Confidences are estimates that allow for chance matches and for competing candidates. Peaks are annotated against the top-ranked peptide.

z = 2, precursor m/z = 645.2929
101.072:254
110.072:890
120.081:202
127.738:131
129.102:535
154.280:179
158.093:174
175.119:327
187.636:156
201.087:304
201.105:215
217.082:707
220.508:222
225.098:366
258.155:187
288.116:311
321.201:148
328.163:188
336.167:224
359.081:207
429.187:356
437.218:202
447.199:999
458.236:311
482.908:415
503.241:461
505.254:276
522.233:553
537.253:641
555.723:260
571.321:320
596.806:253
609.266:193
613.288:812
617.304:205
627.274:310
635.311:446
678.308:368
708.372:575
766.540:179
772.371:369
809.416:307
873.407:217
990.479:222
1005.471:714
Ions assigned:
y1 +R	175.119
y4 +AEM(ox)	522.233
y5 +L	635.311
y6 +H	772.371
y7 +T	873.407
y7^2+	437.218
y9^2+ +AE	537.253
b2 +TD	217.082
b3 +A	288.116
y1-NH3	158.093
y2-CH4SO	258.155
y4-CH4SO	458.236
y5-CH4SO	571.321
y5-H2O	617.304
y6-CH4SO	708.372
y9-CH4SO^2+	505.254
p-CH4SO^2+	613.288
imm(H)	110.072
Proposed peptide: TDAETHLAEM(ox)R
Estimated confidence: almost certain
PTMs: oxidation on M10
Mass error: -0.4 ppm
Explained intensity: 47%
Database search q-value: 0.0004
Source protein: Nuclear mitotic apparatus protein 1 (Numa1, E9Q7G0)
Location: 1481-1491

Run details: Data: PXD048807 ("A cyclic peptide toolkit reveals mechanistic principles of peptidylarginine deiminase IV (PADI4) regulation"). The biological source of the sample is Mus musculus. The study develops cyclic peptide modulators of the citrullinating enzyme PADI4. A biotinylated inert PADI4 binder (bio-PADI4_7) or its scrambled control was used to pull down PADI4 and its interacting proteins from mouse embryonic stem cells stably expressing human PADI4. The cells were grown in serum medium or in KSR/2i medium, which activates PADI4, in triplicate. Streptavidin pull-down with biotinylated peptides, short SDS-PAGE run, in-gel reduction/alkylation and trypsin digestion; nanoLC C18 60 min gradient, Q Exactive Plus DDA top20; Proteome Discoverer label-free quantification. Sample details: strain: E14 mouse embryonic stem cells; material: cell lysate; genotype: stable expression of human PADI4; extract: cyclic peptide pull-down. The digest was prepared with trypsin. For these spectra the fragmentation method was HCD.